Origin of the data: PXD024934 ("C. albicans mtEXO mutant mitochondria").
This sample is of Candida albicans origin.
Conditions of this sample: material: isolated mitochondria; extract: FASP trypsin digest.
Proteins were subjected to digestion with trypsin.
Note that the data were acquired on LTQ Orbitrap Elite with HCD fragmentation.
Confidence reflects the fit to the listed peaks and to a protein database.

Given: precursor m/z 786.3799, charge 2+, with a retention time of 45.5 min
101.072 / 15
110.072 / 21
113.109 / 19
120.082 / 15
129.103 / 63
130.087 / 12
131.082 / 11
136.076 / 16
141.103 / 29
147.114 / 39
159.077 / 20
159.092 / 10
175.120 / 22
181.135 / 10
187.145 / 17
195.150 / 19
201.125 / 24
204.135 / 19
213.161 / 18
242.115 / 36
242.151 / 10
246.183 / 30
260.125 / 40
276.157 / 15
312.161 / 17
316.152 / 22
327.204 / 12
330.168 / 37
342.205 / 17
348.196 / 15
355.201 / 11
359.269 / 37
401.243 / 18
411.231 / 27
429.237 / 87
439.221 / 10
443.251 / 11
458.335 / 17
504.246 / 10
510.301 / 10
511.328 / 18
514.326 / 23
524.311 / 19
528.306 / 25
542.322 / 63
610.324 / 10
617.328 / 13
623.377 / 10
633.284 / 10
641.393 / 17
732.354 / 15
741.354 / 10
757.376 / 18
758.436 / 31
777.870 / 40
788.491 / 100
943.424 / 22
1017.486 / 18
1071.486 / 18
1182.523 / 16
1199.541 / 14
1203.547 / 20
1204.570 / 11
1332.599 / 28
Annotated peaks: {"147.114": "y1", "411.231": "y3", "610.324": "y5", "943.424": "y8", "1071.486": "y9", "1199.541": "y10", "159.077": "b2", "260.125": "b3", "129.103": "y1-18", "130.087": "y1-17", "1182.523": "y10-17", "242.115": "b3-18", "355.201": "b4-18", "131.082": "a2", "777.870": "p-17(2+)", "101.072": "imm. Q", "136.076": "imm. Y"}
Suggested sequence: SATIQQSDMAQTYK
Chance of being right: 0.99
Modified residues: none
Formula: C65H106N18O25S
Mass error: +9.9 ppm
Cleavages seen: 8 of 13
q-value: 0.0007
Precursor neutral mass: 1570.745 Da
Specificity: one end was not made by the enzyme
Order not shown by the fragments: S1-A2, S7-M9, A10-Q11, T12-Y13